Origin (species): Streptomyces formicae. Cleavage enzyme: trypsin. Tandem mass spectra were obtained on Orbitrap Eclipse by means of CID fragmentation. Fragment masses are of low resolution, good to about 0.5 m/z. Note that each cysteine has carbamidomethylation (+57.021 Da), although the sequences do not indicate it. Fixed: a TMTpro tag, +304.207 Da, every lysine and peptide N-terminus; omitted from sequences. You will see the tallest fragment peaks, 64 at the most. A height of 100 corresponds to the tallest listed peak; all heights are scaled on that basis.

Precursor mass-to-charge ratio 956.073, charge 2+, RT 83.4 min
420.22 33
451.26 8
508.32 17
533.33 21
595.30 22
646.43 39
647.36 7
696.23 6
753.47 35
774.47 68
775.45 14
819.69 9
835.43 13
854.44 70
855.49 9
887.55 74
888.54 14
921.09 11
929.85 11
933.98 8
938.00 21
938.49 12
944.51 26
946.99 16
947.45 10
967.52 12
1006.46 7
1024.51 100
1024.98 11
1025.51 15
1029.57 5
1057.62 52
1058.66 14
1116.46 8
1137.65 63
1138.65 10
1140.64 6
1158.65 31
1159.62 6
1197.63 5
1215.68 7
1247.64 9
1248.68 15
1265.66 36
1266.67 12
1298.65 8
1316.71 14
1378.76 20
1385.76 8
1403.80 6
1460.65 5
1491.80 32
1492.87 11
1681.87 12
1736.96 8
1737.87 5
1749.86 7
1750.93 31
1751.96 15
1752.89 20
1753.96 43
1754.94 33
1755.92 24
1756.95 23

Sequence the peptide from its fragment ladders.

The precursor at m/z 956.073 with charge 2+ has a neutral mass of 1910.131 Da.

Start at 19.018 (water plus a proton) and follow the y series from the C-terminus:
y1 451.26: +432.24 = K(+304.21)
y2 508.32: +57.06 = G
y3 595.30: +86.98 = S
y4 696.23: +100.93 = T
y5 753.47: +57.24 = G
y6 854.44: +100.97 = T
y7 967.52: +113.08 = L/I
y8 1024.51: +56.99 = G
y9 1137.65: +113.14 = L/I
y10 1265.66: +128.01 = Q
y11 1378.76: +113.10 = L/I
y12 1491.80: +113.04 = L/I
Step from the final y ion to the whole peptide (MH+): 419.34 = D with the terminal +304.21

Start at 1.007 (a proton) and follow the b series from the N-terminus:
b1 420.22: +419.21 = D with the terminal +304.21
b2 533.33: +113.11 = L/I
b3 646.43: +113.10 = L/I
b4 774.47: +128.04 = Q
b5 887.55: +113.08 = L/I
b6 944.51: +56.96 = G
b7 1057.62: +113.11 = L/I
b8 1158.65: +101.03 = T
b9 1215.68: +57.03 = G
b10 1316.71: +101.03 = T
b11 1403.80: +87.09 = S
b12 1460.65: +56.85 = G
Last b -> MH+ - H2O (whole peptide): 432.48 = K(+304.21)

The peptide comes out as DLLQIGITGTSGK, calculated mass 1910.133 Da. The masses do not tell L from I, so that choice is not read from the ladders.

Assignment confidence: confident
Interpreted peaks:
m/z 1024.51: y8
m/z 887.55: b5
m/z 854.44: y6
m/z 774.47: b4
m/z 1137.65: y9
m/z 1057.62: b7
m/z 646.43: b3
m/z 1265.66: y10
m/z 753.47: y5
m/z 420.22: b1
m/z 1491.80: y12
m/z 1158.65: b8
m/z 944.51: b6
m/z 595.30: y3
m/z 533.33: b2
m/z 1378.76: y11
m/z 508.32: y2
m/z 946.99: precursor-H2O^2+
m/z 1248.68: y10-NH3
m/z 1058.66: b7 M+1
m/z 888.54: b5 M+1
m/z 1316.71: b10
m/z 775.45: b4 M+1
m/z 967.52: y7
m/z 1266.67: y10 M+1
m/z 1492.87: y12 M+1
m/z 1138.65: y9 M+1
m/z 1247.64: y10-H2O
m/z 855.49: y6 M+1
m/z 451.26: y1
m/z 1298.65: b10-H2O
m/z 1385.76: b11-H2O
m/z 647.36: b3 M+1
m/z 1215.68: b9
m/z 1006.46: y8-H2O
m/z 696.23: y4
m/z 1403.80: b11
m/z 1140.64: b8-H2O
m/z 1159.62: b8 M+1
m/z 1460.65: b12
m/z 1029.57: a7
m/z 1197.63: b9-H2O